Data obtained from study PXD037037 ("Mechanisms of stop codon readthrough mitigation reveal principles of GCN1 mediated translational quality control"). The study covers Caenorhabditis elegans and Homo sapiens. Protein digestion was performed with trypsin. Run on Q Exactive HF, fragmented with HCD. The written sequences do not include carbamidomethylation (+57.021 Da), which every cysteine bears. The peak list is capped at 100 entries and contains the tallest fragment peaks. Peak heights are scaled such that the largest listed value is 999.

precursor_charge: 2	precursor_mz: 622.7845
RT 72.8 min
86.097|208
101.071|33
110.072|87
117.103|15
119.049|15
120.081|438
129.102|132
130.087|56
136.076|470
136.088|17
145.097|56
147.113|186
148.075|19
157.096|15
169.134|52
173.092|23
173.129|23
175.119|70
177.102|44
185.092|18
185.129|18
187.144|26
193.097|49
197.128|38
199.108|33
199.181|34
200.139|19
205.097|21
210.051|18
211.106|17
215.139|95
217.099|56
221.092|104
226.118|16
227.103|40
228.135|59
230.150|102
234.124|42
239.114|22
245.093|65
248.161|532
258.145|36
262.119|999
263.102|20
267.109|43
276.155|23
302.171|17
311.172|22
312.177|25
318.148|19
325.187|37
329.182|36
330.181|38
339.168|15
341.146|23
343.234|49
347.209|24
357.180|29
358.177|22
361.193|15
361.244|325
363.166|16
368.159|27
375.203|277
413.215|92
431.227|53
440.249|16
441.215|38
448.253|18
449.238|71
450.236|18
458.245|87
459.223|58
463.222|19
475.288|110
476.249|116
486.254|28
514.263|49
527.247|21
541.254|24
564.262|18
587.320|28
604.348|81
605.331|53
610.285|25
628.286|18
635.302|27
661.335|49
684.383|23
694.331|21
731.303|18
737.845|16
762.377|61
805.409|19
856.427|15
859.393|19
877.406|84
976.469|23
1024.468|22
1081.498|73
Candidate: YGFDTFTHEK 99%
Modifications: none; Formula: C58H77N13O18; Theoretical neutral mass: 1243.5510 Da; Precursor error: +2.8 ppm; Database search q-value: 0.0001; Organism: Caenorhabditis elegans
Assigned peaks: 110.07 is imm H; 120.08 is imm F; 129.10 is y1-18; 130.09 is y1-17; 136.08 is imm Y; 147.11 is y1; 193.10 is a2; 221.09 is b2; 258.15 is y2-18; 276.16 is y2; 368.16 is b3; 413.22 is y3; 514.26 is y4; 541.25 is y9^2+; 661.34 is y5; 731.30 is b6; 762.38 is y6; 859.39 is y7-18; 877.41 is y7; 1024.47 is y8; 1081.50 is y9